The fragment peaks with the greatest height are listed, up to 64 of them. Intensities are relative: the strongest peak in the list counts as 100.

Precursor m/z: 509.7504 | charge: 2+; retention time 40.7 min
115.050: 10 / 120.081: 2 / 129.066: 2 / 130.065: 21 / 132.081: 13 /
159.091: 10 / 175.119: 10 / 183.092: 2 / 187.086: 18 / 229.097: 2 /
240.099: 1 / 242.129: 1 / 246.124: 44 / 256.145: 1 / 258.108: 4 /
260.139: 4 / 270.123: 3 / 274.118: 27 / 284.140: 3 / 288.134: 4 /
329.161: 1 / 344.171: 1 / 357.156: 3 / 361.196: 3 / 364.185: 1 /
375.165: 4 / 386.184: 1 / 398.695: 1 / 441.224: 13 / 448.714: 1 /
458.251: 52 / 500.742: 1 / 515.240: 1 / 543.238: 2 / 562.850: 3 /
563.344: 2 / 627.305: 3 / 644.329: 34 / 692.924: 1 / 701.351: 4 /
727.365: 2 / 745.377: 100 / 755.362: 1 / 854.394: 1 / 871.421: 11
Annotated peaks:
y1: 175.119
y2: 361.196
y3: 458.251
y4: 644.329
y5: 745.377
b2: 274.118
b3: 375.165
y2-NH3: 344.171
y3-NH3: 441.224
y4-NH3: 627.305
y5-H2O: 727.365
y5-H2O²⁺: 364.185
b3-H2O: 357.156
b4-H2O: 543.238
a2: 246.124
prec-H2O²⁺: 500.742
internal-WP-CO: 256.145
internal-WT-CO: 260.139
internal-WT-H2O: 270.123
internal-WP: 284.140
internal-WT: 288.134
W immonium: 159.091
Leading candidate: SWTWPWR (very high)
Theoretical neutral mass: 1017.4821 Da | Matched intensity: 76% | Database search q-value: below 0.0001 | From protein: Glycosyl hydrolase (Amuc_1120, B2UR61) | Residues: 654-660 | Organism: Akkermansia muciniphila

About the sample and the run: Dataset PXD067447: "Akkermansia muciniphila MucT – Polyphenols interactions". The sample analysed here came from Akkermansia muciniphila ATCC BAA-835. Experimental condition: strain: MucT (ATCC BAA-835); material: cells; medium: basal medium; treatment: vehicle control; time: 21 h. Protein digestion was performed with trypsin. Note that the data were acquired on Orbitrap Exploris 480 with HCD fragmentation.